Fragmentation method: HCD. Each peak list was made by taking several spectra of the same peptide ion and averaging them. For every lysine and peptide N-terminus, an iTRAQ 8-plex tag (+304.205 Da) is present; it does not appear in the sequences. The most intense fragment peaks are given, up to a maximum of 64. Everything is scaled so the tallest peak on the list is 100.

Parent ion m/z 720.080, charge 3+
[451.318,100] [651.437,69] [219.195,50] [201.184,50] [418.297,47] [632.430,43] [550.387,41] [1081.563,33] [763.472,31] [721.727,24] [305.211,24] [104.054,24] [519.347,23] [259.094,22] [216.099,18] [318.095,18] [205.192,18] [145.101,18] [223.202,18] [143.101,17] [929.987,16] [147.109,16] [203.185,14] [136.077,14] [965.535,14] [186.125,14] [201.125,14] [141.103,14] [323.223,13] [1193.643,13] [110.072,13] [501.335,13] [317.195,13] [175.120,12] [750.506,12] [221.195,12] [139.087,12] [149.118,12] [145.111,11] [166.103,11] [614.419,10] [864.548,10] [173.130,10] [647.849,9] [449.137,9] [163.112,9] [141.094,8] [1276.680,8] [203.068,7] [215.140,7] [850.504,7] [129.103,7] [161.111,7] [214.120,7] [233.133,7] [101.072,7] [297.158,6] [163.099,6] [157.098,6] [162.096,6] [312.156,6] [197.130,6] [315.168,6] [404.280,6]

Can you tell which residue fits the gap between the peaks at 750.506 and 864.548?
The observed gap, 114.042, agrees with the residue mass of asparagine (N), 114.043.

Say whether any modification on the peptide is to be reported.
No.

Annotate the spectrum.
104.05	immonium M
173.13	VT-CO internal
186.13	NV-CO internal
197.13	TL-H2O internal
201.13	VT internal
203.07	SD internal
214.12	NV internal
215.14	TL internal
216.10	TN internal
297.16	TNV-H2O internal
305.21	intact tag
315.17	TNV internal
318.10	SDD internal
418.30	b(1)
449.14	MSDD internal
451.32	y(1)
501.34	b(2)-H2O
519.35	b(2)
550.39	y(2)
614.42	b(3)-H2O
632.43	b(3)
651.44	y(3)
750.51	y(4)
763.47	b(4)
850.50	b(5)
864.55	y(5)
965.54	b(6)
1193.64	b(8)
1276.68	b(9)-H2O

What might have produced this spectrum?
LTLMSDDLTNVTVK
Probability correct: 99%
Lower-ranked matches: n/a

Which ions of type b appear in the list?
b1, b2, b3, b4, b5, b6 and b8.

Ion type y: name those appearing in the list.
y1, y2, y3, y4 and y5.

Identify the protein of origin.
Uncharacterized lipoprotein YedD (yedD, P31063), residues 80 to 93.

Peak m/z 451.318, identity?
That's y(1) at m/z 451.318, in other words the last residue (K), charge 1+.